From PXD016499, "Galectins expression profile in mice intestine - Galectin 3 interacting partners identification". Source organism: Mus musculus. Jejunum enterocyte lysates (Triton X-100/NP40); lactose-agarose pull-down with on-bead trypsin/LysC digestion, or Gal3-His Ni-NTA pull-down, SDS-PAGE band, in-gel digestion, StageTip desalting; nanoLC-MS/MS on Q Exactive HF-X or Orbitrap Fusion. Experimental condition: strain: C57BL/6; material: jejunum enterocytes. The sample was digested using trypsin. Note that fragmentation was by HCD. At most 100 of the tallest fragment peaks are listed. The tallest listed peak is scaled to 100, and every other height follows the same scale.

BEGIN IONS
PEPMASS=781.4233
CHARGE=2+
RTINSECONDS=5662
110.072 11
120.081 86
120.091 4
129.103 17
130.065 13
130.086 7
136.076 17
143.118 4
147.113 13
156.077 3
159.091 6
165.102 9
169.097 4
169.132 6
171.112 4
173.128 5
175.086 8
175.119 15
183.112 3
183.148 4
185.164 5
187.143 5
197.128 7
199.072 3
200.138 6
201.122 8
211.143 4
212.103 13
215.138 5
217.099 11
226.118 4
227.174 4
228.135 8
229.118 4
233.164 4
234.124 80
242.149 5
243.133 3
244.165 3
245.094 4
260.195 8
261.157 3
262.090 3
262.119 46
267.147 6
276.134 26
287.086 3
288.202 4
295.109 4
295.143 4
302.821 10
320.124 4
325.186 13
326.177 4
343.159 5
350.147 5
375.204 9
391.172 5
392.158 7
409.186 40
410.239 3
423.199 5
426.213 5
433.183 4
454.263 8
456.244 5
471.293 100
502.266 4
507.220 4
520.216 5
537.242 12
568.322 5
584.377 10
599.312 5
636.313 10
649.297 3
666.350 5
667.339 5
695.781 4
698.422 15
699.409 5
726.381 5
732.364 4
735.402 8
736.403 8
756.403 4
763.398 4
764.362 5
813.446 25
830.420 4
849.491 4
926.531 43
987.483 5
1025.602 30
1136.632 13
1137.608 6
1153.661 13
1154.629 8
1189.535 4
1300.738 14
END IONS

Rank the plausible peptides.
NFFQVLDNLPNLK - very strong

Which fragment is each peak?
mz,ion
147.113,y1
260.195,y2
471.293,y4
584.377,y5
698.422,y6
813.446,y7
926.531,y8
1025.602,y9
1153.661,y10
1300.738,y11
262.119,b2
409.186,b3
537.242,b4
636.313,b5
129.103,y1-H2O
130.086,y1-NH3
454.263,y4-NH3
1136.632,y10-NH3
568.322,y10-H2O^2
245.094,b2-NH3
391.172,b3-H2O
392.158,b3-NH3
520.216,b4-NH3
732.364,b6-NH3
234.124,a2
183.148,int LP-CO
200.138,int QV-CO
201.122,int LD-CO
211.143,int LP
212.103,int PN
228.135,int QV
229.118,int LD
267.147,int FF-CO
276.134,int FQ
295.143,int FF
325.186,int NLP
343.159,int LDN
375.204,int FQV
456.244,int QVLD
120.081,imm. F